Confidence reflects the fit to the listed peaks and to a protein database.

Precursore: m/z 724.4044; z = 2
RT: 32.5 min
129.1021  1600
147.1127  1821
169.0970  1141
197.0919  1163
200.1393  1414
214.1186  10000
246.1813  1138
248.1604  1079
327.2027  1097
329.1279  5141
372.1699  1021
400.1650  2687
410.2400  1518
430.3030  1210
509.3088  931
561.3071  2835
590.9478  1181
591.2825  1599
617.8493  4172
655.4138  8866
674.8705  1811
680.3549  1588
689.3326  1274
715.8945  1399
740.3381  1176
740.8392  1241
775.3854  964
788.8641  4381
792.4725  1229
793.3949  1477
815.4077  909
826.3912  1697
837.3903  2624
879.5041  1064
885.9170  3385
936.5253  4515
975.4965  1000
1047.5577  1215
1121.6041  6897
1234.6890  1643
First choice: VNIGQGSHPQK(+56.03)VK (very likely)
PTMs: propionylation on K11; Calculated monoisotopic mass: 1446.7943 Da; Mass error: -0.0 ppm; Matched intensity: 63%; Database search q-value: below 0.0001; From protein: Filamin-B (FLNB, O75369); Neutral mass: 1446.794 Da
Peak identities: 129.1021: y1-H2O, 147.1127: y1, 197.0919: b2-NH3, 214.1186: b2, 246.1813: y2, 327.2027: b3, 410.2400: internal PQK(+56.03), 430.3030: y3, 509.3088: internal PQK(+56.03)V, 561.3071: y10²⁺, 617.8493: y11²⁺, 655.4138: y5, 674.8705: y12²⁺, 715.8945: precursor-NH3²⁺, 775.3854: b8-H2O, 792.4725: y6, 793.3949: b8, 879.5041: y7, 936.5253: y8, 1047.5577: y9-NH3, 1121.6041: y10, 1234.6890: y11

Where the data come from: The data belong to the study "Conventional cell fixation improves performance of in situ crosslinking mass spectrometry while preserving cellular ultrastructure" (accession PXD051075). Species listed for the study: Escherichia coli and Homo sapiens. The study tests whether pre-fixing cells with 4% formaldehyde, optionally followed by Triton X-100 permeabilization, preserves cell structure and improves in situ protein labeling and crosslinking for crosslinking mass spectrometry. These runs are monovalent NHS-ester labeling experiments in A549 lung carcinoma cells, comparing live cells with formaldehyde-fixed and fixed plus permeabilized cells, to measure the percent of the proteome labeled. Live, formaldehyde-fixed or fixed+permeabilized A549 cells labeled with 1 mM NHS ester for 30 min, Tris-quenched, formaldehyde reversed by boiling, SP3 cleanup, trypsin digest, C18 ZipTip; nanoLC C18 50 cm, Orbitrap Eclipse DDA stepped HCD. Sample conditions: strain: A549; material: cells; treatment: no fixation; dose: 1 mM labeling reagent; time: 30 min labeling; medium: Ham's F-12K with 10% FBS. Enzyme: trypsin. Run on Orbitrap Eclipse, fragmented with HCD.